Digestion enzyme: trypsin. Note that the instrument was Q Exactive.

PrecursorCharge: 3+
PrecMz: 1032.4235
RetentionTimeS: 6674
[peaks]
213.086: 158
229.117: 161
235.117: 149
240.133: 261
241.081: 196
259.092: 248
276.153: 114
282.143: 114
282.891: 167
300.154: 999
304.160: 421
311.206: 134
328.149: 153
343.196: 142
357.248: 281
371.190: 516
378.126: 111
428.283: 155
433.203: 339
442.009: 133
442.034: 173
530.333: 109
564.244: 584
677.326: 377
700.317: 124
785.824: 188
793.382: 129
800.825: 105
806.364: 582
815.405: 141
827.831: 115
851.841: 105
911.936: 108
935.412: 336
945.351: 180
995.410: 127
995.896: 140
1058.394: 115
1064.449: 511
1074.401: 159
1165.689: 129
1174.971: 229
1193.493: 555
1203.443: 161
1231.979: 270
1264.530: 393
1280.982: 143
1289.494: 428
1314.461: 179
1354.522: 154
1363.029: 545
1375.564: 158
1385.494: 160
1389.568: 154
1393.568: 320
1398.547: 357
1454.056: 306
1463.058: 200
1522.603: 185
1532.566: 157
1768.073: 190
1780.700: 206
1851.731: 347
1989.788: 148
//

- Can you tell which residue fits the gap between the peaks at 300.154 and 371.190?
  The interval measures 71.036 and matches alanine (A), residue mass 71.037.

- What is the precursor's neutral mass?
  3094.249 Da, obtained as 3 × (m/z − 1.00728).

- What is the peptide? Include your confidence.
  AVEAFN(+0.98)DTEEHAEEEEAEEEELMEER
Assignment confidence: 0.95

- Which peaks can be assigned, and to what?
  300.154,b_3
564.244,y_4
806.364,y_6
1193.493,y_9
1363.029,y_22^2
371.190,b_4
1064.449,y_8
1289.494,y_21^2
304.160,y_2
1264.530,y_10
677.326,y_5
1398.547,y_23^2
1851.731,y_15
433.203,y_3
935.412,y_7
1393.568,y_11
1454.056,y_24-H2O^2
1231.979,y_20^2
259.092,internal EE
1780.700,y_14
1463.058,y_24^2
241.081,internal EE-H2O
1522.603,y_12
229.117,internal VE
1375.564,y_11-H2O
1354.522,y_22-NH3^2
1280.982,y_21-NH3^2
343.196,a_4
282.143,b_3-H2O
378.126,internal FN(+0.98)D
851.841,b_15^2